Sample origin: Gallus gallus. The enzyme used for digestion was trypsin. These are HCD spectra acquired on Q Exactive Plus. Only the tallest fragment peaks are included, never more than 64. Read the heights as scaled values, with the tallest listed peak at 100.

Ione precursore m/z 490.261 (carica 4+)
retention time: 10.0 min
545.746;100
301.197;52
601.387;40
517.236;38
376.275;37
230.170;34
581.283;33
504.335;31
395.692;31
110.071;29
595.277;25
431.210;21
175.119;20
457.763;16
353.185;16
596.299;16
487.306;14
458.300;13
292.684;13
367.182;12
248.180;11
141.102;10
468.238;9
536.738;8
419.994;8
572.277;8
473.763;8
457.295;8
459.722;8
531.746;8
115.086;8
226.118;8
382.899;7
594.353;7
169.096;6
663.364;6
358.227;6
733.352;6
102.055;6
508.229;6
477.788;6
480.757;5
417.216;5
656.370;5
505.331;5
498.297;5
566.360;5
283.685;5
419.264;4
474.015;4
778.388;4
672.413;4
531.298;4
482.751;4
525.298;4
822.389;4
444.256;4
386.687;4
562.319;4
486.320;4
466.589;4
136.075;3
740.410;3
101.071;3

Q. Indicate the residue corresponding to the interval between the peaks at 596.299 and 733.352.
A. A gap of 137.053 fits histidine (H), residue mass 137.059.

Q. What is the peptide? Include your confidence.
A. (tmt)-HGGDHGAGDGVPAPQK(tmt)
Confidence: near certain, 99%

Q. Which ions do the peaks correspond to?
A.
- immonium Q, 101.071
- immonium H, 110.071
- internal PA-CO, 141.102
- internal PA, 169.096
- internal PQ, 226.118
- intact tag, 230.170
- y3-NH3++, 292.684
- y3++, 301.197
- b5++, 367.182
- y1, 376.275
- b6-H2O++, 386.687
- b6++, 395.692
- b7++, 431.210
- b8++, 459.722
- y2-H2O, 486.320
- y2-NH3, 487.306
- y2, 504.335
- b9-H2O++, 508.229
- b9++, 517.236
- b10-H2O++, 536.738
- b10++, 545.746
- b11++, 595.277
- b4, 596.299
- y3, 601.387
- b5, 733.352

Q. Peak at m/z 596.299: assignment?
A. It is b4 at m/z 596.299: the first 4 residues (HGGD), charge 1+.

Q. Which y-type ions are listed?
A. y1, y2 and y3.

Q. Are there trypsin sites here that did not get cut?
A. None present.

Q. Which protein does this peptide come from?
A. ubiquitinyl hydrolase 1 (A0A8V1ALD4), residues 89 to 104 (other genes whose proteins hold it: 1).